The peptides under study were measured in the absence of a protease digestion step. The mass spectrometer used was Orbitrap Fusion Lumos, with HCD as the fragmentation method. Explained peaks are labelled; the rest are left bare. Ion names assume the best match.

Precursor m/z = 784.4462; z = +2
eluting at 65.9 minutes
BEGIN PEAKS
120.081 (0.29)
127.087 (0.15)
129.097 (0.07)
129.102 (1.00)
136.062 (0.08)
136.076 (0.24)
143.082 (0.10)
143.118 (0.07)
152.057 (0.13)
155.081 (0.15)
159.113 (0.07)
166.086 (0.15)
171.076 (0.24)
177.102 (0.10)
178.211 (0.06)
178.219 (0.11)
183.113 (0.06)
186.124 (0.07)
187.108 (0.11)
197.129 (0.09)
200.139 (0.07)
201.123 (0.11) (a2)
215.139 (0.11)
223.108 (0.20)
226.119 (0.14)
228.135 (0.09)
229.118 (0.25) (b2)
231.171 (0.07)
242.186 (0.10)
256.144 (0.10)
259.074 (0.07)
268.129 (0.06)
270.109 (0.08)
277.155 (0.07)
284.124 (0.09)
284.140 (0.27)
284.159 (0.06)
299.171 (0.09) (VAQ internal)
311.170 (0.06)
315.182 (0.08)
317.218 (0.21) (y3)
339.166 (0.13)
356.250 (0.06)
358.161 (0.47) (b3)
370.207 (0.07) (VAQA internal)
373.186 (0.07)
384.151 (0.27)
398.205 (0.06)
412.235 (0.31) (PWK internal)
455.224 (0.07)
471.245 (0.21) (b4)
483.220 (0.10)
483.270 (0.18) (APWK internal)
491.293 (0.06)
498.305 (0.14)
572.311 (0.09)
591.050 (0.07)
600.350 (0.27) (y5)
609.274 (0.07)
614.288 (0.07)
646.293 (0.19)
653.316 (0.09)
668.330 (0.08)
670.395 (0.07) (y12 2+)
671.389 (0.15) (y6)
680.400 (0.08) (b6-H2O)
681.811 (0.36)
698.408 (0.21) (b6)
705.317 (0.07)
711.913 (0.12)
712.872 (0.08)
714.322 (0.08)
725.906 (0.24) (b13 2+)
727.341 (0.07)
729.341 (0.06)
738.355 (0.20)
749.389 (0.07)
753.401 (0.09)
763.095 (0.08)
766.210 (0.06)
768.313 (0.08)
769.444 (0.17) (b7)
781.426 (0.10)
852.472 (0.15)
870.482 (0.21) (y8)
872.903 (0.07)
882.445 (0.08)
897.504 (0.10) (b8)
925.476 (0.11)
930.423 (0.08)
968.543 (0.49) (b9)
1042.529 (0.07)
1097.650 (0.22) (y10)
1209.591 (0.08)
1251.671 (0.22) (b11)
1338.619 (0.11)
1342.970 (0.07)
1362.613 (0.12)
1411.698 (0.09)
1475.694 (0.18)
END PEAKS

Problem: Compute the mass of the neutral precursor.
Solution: The calculation (m/z − 1.00728) × 2 returns 1566.878 Da.

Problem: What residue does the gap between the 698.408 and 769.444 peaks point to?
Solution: The interval measures 71.036 and matches alanine (A), residue mass 71.037.

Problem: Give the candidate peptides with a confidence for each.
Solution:
- LDELKVAQAPWKAV (prob. 99%)

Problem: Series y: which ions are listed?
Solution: y3, y5, y6, y8, y10 and y12.

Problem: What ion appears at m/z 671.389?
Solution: m/z 671.389 represents y6, namely the last 6 residues (APWKAV), charge 1+.